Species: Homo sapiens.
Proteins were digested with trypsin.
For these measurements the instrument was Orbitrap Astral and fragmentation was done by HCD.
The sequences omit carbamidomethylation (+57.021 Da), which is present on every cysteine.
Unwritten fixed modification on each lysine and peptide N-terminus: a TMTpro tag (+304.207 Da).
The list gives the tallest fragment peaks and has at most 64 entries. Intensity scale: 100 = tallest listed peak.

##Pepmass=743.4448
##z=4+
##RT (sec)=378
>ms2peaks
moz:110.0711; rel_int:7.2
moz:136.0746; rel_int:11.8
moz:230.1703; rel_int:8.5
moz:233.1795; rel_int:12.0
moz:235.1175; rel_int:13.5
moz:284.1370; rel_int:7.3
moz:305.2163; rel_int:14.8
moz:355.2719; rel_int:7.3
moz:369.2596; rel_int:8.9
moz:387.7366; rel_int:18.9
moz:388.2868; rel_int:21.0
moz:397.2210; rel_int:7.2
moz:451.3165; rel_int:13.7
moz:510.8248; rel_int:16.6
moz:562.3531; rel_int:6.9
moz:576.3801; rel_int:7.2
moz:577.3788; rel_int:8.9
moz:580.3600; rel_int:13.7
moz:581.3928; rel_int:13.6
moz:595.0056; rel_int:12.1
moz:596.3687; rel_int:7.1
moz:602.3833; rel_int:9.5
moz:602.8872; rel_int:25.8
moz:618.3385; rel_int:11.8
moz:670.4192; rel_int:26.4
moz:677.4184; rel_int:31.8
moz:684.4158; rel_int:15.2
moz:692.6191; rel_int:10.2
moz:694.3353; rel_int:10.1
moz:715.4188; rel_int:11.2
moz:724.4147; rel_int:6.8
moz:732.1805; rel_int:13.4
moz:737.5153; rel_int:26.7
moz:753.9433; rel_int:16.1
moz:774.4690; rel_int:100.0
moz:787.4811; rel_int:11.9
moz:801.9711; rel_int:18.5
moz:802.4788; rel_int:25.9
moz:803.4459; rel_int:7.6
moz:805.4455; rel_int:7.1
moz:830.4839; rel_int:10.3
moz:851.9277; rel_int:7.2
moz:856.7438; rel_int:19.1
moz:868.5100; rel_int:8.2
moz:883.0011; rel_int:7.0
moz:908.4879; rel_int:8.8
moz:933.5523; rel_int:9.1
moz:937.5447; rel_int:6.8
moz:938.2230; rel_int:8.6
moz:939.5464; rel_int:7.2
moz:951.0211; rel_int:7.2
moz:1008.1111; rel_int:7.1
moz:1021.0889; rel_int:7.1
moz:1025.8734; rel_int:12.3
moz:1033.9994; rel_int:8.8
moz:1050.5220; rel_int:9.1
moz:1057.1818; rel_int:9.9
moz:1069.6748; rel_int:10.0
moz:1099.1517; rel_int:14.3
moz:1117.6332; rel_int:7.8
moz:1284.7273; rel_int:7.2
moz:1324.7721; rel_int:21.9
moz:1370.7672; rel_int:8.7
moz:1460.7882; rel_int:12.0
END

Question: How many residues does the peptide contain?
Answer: 14 residues.

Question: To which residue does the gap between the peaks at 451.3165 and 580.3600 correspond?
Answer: A gap of 129.0435 fits glutamate (E), residue mass 129.0426.

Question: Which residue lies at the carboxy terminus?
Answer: That is lysine (K).

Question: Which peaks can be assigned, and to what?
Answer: 451.3165 y1 +K; 580.3600 y2 +E; 677.4184 y3 +P; 774.4690 y4 +P; 387.7366 y4^2+; 753.9433 y7^2+ +HYK; 802.4788 y8^2+ +P; 1117.6332 y13^2+; 737.5153 b1 +K; 369.2596 b1^2+; 510.8248 b3^2+ +PW; 602.8872 b5^2+ +LA; 684.4158 b6^2+ +Y; 883.0011 b9^2+ +PHY; 1099.1517 b10^2+ +K; 562.3531 y2-H2O; 235.1175 PH internal; 284.1370 PW internal; 397.2210 PWL internal; 596.3687 YK internal; 830.4839 PHYK internal; 110.0711 imm H; 136.0746 imm Y

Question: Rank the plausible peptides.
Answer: KPWLAYPHYKPPEK
Est. probability: 99%

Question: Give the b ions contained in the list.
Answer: b1, b3, b5, b6, b9 and b10.

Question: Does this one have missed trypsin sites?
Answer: None were missed.

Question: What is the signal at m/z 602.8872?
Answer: The signal at m/z 602.8872 is annotated b5^2+: the first 5 residues (KPWLA), charge 2+.